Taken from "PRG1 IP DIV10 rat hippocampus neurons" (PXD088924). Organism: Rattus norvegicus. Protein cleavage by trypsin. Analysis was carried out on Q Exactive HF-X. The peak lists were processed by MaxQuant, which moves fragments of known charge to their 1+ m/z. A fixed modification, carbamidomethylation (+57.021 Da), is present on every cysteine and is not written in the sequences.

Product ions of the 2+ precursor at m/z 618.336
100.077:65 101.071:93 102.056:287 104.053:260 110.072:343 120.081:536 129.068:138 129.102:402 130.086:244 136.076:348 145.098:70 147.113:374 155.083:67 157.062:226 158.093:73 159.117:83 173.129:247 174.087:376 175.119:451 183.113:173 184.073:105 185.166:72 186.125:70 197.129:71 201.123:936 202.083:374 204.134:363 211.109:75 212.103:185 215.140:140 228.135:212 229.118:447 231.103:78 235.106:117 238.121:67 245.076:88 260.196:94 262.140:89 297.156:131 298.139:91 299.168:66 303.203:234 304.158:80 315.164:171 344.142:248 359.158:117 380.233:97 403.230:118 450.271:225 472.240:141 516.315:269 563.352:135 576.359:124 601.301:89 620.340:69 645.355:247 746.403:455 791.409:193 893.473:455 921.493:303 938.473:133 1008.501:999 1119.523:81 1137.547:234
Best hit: NSLGSDVLFVGK - 99%
Formula: C55H90N14O18; Calculated mass: 1234.6558 Da; Cleavages seen: 7 of 11; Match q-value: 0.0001; Observed mass: 1234.657 Da
Peak labels:
* 120.081 = Imm-F
* 129.102 = y1-H2O
* 130.086 = y1-NH3
* 147.113 = y1
* 174.087 = a2
* 184.073 = b2-H2O
* 186.125 = y2-H2O
* 202.083 = b2
* 204.134 = y2
* 297.156 = b3-H2O
* 298.139 = b3-NH3
* 303.203 = y3
* 315.164 = b3
* 359.158 = internal-GSDV
* 450.271 = y4
* 563.352 = y5
* 921.493 = y9